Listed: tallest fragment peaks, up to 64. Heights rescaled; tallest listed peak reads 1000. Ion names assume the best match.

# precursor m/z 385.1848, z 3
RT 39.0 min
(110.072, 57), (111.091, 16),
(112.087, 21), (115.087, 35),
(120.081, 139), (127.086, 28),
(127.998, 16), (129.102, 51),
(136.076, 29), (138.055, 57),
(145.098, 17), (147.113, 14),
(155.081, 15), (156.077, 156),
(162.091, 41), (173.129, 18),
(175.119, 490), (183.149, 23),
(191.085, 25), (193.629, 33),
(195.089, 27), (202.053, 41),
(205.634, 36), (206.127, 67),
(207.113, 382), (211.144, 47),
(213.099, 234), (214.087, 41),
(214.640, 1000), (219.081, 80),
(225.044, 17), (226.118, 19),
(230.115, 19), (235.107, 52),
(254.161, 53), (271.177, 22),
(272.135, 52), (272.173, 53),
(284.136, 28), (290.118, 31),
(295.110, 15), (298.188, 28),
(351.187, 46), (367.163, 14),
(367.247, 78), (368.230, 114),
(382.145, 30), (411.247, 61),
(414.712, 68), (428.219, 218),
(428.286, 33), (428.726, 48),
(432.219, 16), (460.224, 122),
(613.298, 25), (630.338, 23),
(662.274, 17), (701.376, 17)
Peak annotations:
- y1, 175.119
- y3++, 214.640
- y5, 630.338
- y6, 701.376
- y6++, 351.187
- y8++, 460.224
- b2, 235.107
- b3, 382.145
- y3-NH3, 411.247
- y3-NH3++, 206.127
- y5-NH3, 613.298
- b7-CH4SO, 662.274
- a2, 207.113
- internal M(ox)A-CO, 191.085
- internal M(ox)A, 219.081
- internal AAS, 230.115
- internal PR, 254.161
- internal M(ox)AA, 290.118
- internal FM(ox), 295.110
- Imm-R-NH3, 112.087
- Imm-F, 120.081
ID: SFM(ox)AASDPRR
Chance of being right: 98%
Precursor mass error: -1.7 ppm | Protein: Large ribosomal subunit protein mL58 (MRPL20, P22354) | Species: Saccharomyces cerevisiae | Neutral mass: 1152.533 Da | Order not shown by the fragments: S1-F2, S6-D7, P8-R9

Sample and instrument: The sample comes from Saccharomyces cerevisiae. Sample details: material: mitochondria. The protein sample was treated with trypsin for digestion. Mass spectrometer used: Orbitrap Exploris 480.